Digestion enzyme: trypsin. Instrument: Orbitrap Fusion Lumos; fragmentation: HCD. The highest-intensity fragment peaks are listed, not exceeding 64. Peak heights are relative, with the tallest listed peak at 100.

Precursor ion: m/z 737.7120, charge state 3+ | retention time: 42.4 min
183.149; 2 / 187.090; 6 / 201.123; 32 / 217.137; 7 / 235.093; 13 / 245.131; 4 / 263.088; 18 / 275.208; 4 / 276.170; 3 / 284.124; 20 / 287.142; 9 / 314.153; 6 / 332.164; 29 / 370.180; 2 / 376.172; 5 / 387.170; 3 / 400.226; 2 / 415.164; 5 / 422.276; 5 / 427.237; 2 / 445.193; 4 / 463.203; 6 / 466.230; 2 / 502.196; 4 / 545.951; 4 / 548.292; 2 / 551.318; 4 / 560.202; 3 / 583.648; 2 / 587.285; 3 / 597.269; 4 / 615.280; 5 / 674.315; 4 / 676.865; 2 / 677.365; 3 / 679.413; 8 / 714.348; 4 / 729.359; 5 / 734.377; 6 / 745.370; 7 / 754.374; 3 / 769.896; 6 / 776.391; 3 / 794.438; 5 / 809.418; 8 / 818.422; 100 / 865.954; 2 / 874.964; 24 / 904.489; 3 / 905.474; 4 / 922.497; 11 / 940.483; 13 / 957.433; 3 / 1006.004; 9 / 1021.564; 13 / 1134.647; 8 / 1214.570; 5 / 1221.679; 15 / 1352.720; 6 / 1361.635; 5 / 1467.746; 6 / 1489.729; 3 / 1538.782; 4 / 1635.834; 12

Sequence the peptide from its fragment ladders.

With m/z 737.7120 and charge 3+, the precursor has a neutral mass of 2210.114 Da.

The y ions, taken from the C-terminus, build up from water plus a proton (19.018):
y2 275.208: +256.190 = a gap consistent with K + K
y3 422.276: +147.068 = F
y4 551.318: +129.042 = E
y5 679.413: +128.095 = K
y6 794.438: +115.025 = D
y7 922.497: +128.059 = Q
y8 1021.564: +99.067 = V
y9 1134.647: +113.083 = L/I
y10 1221.679: +87.032 = S
y11 1352.720: +131.041 = M
y12 1467.746: +115.026 = D
y13 1538.782: +71.036 = A
y14 1635.834: +97.052 = P
What is left from the last y ion to MH+: 575.29 = a gap, not read here

The b series goes from the N-terminus, and its starting value is a proton (1.007):
b2 201.123: +200.116 = possibly L/I + S, or T + V (order not shown)
b3 332.164: +131.041 = M
b4 463.203: +131.039 = M

b 463.203 plus y 1635.834 differs from the neutral mass plus two protons by 113.09 = L/I

These steps get as far as [gap 200.116]MMLPADMSLVQDKEF[gap 256.190], leaving the gaps open. Any L could be I.

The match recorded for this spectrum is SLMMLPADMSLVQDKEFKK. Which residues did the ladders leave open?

200.116 = SL (calculated 200.116)
256.190 = KK (calculated 256.190)
Whole peptide: calculated 2210.115 Da, measured 2210.114.

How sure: 0.99
Fragment annotation:
  201.12 b_2
  217.14 internal-LM-CO
  235.09 internal-MM-CO
  245.13 internal-LM
  263.09 internal-MM
  275.21 y_2
  276.17 internal-FK
  284.12 internal-PAD
  314.15 b_3-H2O
  332.16 b_3
  376.17 internal-LMM
  415.16 internal-PADM
  422.28 y_3
  445.19 b_4-H2O
  463.20 b_4
  502.20 internal-PADMS
  551.32 y_4
  615.28 internal-PADMSL
  676.87 y_11(2+)
  677.37 y_11(2+) 13C
  679.41 y_5
  734.38 y_12(2+)
  769.90 y_13(2+)
  794.44 y_6
  809.42 y_14-H2O(2+)
  818.42 y_14(2+)
  865.95 y_15-H2O(2+)
  874.96 y_15(2+)
  904.49 y_7-H2O
  905.47 y_7-NH3
  922.50 y_7
  940.48 y_16(2+)
  1006.00 y_17(2+)
  1021.56 y_8
  1134.65 y_9
  1221.68 y_10
  1352.72 y_11
  1467.75 y_12
  1538.78 y_13
  1635.83 y_14